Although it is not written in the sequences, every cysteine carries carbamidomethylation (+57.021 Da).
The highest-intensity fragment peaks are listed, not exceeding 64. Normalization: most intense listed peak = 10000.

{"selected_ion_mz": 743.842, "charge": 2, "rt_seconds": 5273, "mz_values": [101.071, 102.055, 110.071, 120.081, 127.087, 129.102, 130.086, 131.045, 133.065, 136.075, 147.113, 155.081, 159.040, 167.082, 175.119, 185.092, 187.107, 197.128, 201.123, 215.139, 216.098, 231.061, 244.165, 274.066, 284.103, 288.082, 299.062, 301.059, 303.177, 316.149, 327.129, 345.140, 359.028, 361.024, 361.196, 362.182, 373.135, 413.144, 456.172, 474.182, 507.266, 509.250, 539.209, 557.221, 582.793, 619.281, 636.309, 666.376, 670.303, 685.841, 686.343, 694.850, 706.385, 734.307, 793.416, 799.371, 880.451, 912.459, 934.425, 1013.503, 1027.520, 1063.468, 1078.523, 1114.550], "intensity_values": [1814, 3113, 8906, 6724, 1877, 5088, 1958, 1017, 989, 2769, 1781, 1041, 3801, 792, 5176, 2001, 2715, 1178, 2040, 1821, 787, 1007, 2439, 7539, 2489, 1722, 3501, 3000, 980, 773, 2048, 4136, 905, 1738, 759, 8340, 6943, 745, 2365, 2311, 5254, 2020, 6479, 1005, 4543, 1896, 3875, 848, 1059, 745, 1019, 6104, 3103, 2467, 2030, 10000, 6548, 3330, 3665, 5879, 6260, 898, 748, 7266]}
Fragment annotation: 101.071 [imm. Q], 102.055 [imm. E], 120.081 [imm. F], 131.045 [a1], 136.075 [imm. Y], 159.040 [b1], 175.119 [y1], 197.128 [internal-TL-H2O], 201.123 [internal-VT], 215.139 [internal-TL], 274.066 [b2], 303.177 [y2], 316.149 [internal-DVT], 345.140 [a3], 373.135 [b3], 456.172 [b4-H2O], 474.182 [b4], 507.266 [y4], 557.221 [b5-H2O], 619.281 [y5-NH3], 636.309 [y5], 670.303 [b6-H2O], 799.371 [y6], 912.459 [y7], 1013.503 [y8], 1114.550 [y9]
Putative IDs:
  (carb)-DDVTTLYEGFQR [99%]
Mods: carbamylation on the N-terminus; Formula: C64H95N17O24; Share of listed intensity explained: 47%; Protein: Long-chain-fatty-acid--CoA ligase 1 (ACSL1, P33121); Residues whose order the peaks leave open: G9-F10

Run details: The material is from Homo sapiens. Metastatic castration resistant prostate cancer tissues obtained at rapid autopsy were profiled by phosphoproteomics and integrated with mutational and transcriptomic data to infer activated kinases and signaling networks per patient. Patient pathway profiles were compared with prostate cancer cell lines such as 22Rv1. Conditions of this sample: method: Q Exactive. These are HCD spectra.